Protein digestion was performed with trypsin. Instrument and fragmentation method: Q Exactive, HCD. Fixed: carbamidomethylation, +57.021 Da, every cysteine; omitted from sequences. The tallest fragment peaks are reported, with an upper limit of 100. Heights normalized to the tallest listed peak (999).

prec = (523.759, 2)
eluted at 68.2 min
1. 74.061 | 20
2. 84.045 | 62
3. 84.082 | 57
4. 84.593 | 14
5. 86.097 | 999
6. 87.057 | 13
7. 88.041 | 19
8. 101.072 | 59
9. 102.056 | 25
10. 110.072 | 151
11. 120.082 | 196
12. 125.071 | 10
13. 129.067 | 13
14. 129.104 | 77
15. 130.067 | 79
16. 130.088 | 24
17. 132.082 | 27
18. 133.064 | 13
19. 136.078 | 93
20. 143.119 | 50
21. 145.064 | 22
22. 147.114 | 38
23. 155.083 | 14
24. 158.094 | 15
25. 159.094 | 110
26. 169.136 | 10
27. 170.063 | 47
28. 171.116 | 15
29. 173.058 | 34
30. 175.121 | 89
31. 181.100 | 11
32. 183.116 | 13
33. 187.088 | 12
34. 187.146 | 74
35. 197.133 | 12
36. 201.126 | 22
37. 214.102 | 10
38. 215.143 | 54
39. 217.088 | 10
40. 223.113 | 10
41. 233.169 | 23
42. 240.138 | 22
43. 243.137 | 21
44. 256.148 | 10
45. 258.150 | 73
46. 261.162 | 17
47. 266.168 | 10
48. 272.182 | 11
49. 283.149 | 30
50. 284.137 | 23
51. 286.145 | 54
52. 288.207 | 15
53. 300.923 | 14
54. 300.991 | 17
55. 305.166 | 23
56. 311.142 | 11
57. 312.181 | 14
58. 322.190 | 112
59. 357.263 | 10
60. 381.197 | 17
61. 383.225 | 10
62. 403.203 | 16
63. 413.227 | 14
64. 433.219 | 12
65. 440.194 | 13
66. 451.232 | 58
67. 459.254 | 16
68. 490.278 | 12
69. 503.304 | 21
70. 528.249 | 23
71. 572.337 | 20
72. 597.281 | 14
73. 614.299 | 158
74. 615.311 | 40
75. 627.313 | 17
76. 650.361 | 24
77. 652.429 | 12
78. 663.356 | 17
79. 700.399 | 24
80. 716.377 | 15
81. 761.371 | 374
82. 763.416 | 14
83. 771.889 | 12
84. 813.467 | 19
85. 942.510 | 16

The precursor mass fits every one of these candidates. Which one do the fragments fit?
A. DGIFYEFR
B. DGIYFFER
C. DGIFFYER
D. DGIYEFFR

A, DGIFYEFR. Matched b and y fragment ions: 7 for A, 5 for B, 5 for C and 5 for D.

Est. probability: 0.99
Annotation: 84.045 imm E-H2O; 86.097 imm L/I; 88.041 a1; 102.056 imm E; 120.082 imm F; 136.078 imm Y; 143.119 internal-GI-CO; 145.064 a2; 158.094 y1-NH3; 171.116 internal-GI; 173.058 b2; 175.121 y1; 233.169 internal-IF-CO; 258.150 a3; 261.162 internal-IF; 283.149 internal-FY-CO; 286.145 b3; 305.166 y2-NH3; 311.142 internal-FY; 322.190 y2; 433.219 y3-H2O; 451.232 y3; 597.281 y4-NH3; 614.299 y4; 761.371 y5